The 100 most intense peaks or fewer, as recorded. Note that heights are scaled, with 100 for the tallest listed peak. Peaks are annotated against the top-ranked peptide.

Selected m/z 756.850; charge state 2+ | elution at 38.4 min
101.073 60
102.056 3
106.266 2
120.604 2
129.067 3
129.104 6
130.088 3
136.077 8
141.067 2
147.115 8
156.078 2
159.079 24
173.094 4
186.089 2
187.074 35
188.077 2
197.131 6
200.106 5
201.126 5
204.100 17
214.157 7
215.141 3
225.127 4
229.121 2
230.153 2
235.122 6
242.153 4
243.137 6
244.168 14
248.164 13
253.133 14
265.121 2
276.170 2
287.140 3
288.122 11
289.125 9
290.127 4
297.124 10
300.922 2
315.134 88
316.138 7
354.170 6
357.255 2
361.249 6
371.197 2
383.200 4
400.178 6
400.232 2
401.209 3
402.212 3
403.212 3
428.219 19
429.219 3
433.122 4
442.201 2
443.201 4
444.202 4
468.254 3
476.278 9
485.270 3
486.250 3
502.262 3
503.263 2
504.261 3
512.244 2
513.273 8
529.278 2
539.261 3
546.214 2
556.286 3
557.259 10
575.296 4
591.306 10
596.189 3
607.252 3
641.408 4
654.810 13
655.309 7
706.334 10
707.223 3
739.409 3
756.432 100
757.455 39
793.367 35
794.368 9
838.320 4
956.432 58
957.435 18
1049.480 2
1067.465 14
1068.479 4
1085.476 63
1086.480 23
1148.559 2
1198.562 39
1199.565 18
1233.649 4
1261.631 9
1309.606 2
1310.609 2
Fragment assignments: 147.115 is y1, 248.164 is y2, 361.249 is y3, 476.278 is y4, 591.306 is y5, 706.334 is y6, 793.367 is y7, 956.432 is y8, 1085.476 is y9, 1198.562 is y10, 187.074 is b2, 315.134 is b3, 428.219 is b4, 557.259 is b5, 129.104 is y1-H2O, 130.088 is y1-NH3, 230.153 is y2-H2O, 1067.465 is y9-H2O, 1309.606 is y11-NH3, 654.810 is y11-H2O(2+), 297.124 is b3-H2O, 159.079 is a2, 287.140 is a3, 197.131 is int IT-H2O, 200.106 is int AQ, 201.126 is int DI-CO, 214.157 is int QI-CO, 215.141 is int IT, 225.127 is int IE-H2O, 229.121 is int DI, 242.153 is int QI, 243.137 is int IE, 371.197 is int QIE, 433.122 is int SDDD, 101.073 is imm Q, 102.056 is imm E, 136.077 is imm Y, 188.077 is b2 isotope, 316.138 is b3 isotope, 429.219 is b4 isotope, 655.309 is y11-H2O(2+) isotope, 794.368 is y7 isotope, 957.435 is y8 isotope, 1086.480 is y9 isotope, 1199.565 is y10 isotope, 1310.609 is y11-NH3 isotope
Call: DAQIEYSDDDITK
Posterior probability: 0.99
Chemical formula: C63H97N15O28
Matched intensity: 66%
Bond coverage: 11 of 12
Measured neutral mass: 1511.685 Da

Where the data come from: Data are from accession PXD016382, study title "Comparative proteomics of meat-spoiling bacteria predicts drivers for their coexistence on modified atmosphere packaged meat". Recorded for this sample: material: bacterial cells; medium: meat simulation medium; time: exponential growth phase. Enzyme: trypsin. The peptide ions were fragmented by HCD; the mass spectrometer was Q Exactive HF-X.